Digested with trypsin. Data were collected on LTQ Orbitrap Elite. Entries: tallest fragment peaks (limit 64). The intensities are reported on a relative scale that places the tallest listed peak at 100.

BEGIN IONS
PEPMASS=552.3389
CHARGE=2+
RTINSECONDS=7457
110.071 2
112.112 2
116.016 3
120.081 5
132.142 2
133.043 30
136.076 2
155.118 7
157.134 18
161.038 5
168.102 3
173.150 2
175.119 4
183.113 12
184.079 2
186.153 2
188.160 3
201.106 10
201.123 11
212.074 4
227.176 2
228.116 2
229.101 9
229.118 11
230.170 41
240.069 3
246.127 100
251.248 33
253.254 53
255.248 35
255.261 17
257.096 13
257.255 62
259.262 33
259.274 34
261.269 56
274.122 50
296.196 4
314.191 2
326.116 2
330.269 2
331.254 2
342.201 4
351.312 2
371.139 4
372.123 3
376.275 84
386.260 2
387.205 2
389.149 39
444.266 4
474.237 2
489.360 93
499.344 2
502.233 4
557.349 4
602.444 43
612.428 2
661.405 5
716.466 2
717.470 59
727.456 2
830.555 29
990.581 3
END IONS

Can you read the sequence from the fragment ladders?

The 2+ precursor at m/z 552.3389 corresponds to a neutral mass of 1102.663 Da.

y ions read from the C-terminal end; the starting point is water plus a proton (19.018):
y1 376.275: +357.257 = K(+229.16)
y2 489.360: +113.085 = L/I
y3 602.444: +113.084 = L/I
y4 717.470: +115.026 = D
y5 830.555: +113.085 = L/I
y6 990.581: +160.026 = C(+57.02)
Beyond the last y ion, up to the whole peptide (MH+): 113.09 = L/I

b series, N-terminal residue first, counted from a proton (1.007):
b2 274.122: +273.115 = maybe C(+57.02) + L/I, or S + W; order not shown
b3 387.205: +113.083 = L/I
b4 502.233: +115.028 = D
Going from the last b ion to the whole peptide (MH+ minus water): 583.43 = unidentified residues

IC(+57.02)LDILK(+229.16) is the matched peptide, and its calculated mass is 1102.662 Da. The steps do not tell L from I, so the letters chosen there are not shown by the ladders.

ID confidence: confident, 98%
Peak identities: immonium C(cam) (133.043) | LD-CO internal (201.123) | IL internal (227.176) | LD internal (229.118) | intact tag (230.170) | a(2) (246.127) | b(2) (274.122) | LDI internal (342.201) | y(1) (376.275) | b(3) (387.205) | C(+57.02)LD internal (389.149) | a(4) (474.237) | y(2) (489.360) | b(4) (502.233) | y(3) (602.444) | y(4) (717.470) | y(5) (830.555) | y(6) (990.581)